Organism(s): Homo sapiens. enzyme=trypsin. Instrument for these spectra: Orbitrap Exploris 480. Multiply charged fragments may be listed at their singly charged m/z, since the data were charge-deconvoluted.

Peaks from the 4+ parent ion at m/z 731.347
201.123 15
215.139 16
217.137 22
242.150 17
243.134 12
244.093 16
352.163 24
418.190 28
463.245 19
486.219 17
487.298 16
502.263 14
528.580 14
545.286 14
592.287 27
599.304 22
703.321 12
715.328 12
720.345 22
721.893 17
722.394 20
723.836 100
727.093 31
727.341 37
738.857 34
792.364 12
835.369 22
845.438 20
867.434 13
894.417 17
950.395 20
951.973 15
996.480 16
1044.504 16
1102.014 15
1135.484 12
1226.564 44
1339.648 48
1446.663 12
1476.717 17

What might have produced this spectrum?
{"LQQRPEDETELHPTLNADDQEC[Carbamidomethyl]KR": "99%"}

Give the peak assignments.
463.245 is y3+ +C[Carbamidomethyl]KR, 592.287 is y4+ +E, 720.345 is y5+ +Q, 835.369 is y6+ +D, 418.190 is y6++, 950.395 is y7+ +D, 1135.484 is y9+ +NA, 1446.663 is y12+ +PTL, 723.836 is y12++, 792.364 is y13++ +H, 528.580 is y13+++, 894.417 is y22+++, 242.150 is b2+ +LQ, 867.434 is b7+, 996.480 is b8+ +E, 1226.564 is b10+ +TE, 1339.648 is b11+ +L, 1476.717 is b12+ +H, 738.857 is b12++, 1044.504 is b18++, 1102.014 is b19++ +D, 703.321 is y5-NH3+, 352.163 is y5-NH3++, 715.328 is y12-NH3++, 727.093 is parent-NH3++++, 215.139 is internal-TL, 243.134 is internal-EL, 244.093 is internal-DQ, 727.341 is parent-NH3++++ isotope

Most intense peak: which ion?
The signal at m/z 723.836 is annotated y12++: the last 12 residues (PTLNADDQECKR), charge 2+.

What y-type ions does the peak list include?
y3, y4, y5, y6, y7, y9, y12, y13 and y22.

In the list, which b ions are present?
b2, b7, b8, b10, b11, b12, b18 and b19.

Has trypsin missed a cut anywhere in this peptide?
1 in total, after K23.